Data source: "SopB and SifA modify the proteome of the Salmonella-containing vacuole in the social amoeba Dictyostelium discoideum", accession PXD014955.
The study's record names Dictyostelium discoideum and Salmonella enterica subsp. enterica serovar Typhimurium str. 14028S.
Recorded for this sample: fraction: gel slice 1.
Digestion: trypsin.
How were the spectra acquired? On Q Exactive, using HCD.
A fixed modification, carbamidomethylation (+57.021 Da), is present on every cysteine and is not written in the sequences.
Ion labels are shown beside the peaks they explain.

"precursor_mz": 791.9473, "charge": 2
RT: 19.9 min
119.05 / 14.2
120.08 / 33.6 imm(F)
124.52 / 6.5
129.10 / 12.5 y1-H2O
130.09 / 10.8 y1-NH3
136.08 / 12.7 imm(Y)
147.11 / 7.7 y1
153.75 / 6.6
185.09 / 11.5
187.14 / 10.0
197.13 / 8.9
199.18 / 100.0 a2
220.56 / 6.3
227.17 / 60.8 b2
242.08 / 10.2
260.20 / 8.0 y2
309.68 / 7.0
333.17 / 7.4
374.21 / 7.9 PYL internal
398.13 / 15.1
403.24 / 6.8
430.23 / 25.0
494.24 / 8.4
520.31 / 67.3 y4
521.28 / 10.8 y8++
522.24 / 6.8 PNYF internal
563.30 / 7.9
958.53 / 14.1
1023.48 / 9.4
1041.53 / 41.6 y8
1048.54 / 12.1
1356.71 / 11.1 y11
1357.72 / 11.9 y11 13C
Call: IILTTPNYFPYLK
How sure: 90%
Runners-up: -
PTMs: none; Calculated mass: 1581.8807 Da; Error: -0.4 ppm; Explained intensity: 68%; Taxon: Dictyostelium discoideum; Residues the ladder does not order: L3-T5, P6-F9, P10-Y11